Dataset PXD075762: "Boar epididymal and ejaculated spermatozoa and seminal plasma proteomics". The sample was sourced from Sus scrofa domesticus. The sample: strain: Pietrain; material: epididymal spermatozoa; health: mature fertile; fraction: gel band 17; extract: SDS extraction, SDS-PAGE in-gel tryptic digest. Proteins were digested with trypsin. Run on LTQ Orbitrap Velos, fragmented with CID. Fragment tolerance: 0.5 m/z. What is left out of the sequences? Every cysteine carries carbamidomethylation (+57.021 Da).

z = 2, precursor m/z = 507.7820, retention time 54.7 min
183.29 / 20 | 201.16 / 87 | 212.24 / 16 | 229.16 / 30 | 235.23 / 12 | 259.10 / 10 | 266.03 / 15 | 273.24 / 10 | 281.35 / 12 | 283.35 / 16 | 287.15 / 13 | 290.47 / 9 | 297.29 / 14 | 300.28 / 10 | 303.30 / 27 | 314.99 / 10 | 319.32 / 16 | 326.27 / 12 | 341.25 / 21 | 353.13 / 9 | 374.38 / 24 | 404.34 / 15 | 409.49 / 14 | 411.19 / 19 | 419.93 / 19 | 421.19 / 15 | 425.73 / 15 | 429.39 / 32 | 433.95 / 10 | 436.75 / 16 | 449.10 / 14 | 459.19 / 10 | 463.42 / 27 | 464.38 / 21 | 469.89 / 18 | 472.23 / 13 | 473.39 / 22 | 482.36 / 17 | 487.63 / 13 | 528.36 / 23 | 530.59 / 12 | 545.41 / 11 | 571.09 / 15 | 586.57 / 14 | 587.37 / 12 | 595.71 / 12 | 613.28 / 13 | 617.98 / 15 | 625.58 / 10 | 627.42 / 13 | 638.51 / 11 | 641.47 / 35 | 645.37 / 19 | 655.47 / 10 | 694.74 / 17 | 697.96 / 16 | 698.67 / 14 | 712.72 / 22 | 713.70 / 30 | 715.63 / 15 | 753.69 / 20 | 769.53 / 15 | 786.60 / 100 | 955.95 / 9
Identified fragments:
201.16 a2
229.16 b2
300.28 b3
303.30 y2
374.38 y3
429.39 b4
528.36 b5
586.57 y5
641.47 b6
715.63 y6
769.53 y7-NH3
786.60 y7
Suggested sequence: DIAEVLAQR (confidence 99%)
PTMs: none | Monoisotopic mass: 1013.5506 Da | Precursor error: -1.1 ppm | Matched intensity: 35% | Measured neutral mass: 1013.549 Da | Stretches of unproven order: D1-I2, Q8-R9